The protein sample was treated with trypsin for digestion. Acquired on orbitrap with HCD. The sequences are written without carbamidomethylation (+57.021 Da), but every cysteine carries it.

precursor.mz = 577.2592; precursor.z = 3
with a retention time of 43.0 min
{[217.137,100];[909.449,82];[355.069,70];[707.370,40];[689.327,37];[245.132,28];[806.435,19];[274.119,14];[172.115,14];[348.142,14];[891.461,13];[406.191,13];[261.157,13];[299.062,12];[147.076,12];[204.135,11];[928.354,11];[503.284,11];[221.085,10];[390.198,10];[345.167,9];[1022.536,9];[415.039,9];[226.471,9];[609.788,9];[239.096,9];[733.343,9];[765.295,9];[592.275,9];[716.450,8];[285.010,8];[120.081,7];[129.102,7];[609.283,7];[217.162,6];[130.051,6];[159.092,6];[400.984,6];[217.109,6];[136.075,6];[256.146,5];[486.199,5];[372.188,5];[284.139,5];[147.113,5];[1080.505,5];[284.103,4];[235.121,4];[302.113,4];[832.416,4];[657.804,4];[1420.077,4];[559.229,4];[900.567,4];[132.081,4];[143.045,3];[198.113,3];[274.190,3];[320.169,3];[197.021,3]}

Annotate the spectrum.
689.327 y6; 274.119 a2; 406.191 y4; 204.135 y2; 928.354 b7; 345.167 y6²⁺; 609.788 y10²⁺ iso1; 765.295 b6; 592.275 y5; 129.102 y1-H2O; 609.283 y10²⁺; 159.092 Imm-W; 136.075 Imm-Y; 486.199 int. PWSD; 147.113 y1; 1080.505 y9; 284.103 b2-H2O; 302.113 b2; 657.804 y11²⁺

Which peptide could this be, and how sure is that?
1. DWNPHDYIPWSDGK	99%
Likely co-fragmented peptide: LHLAAPILAVSEQDVR (3+, m/z 578.00): 274.190 y2; 716.450 b7; 733.343 y6; 832.416 y7; 900.567 b9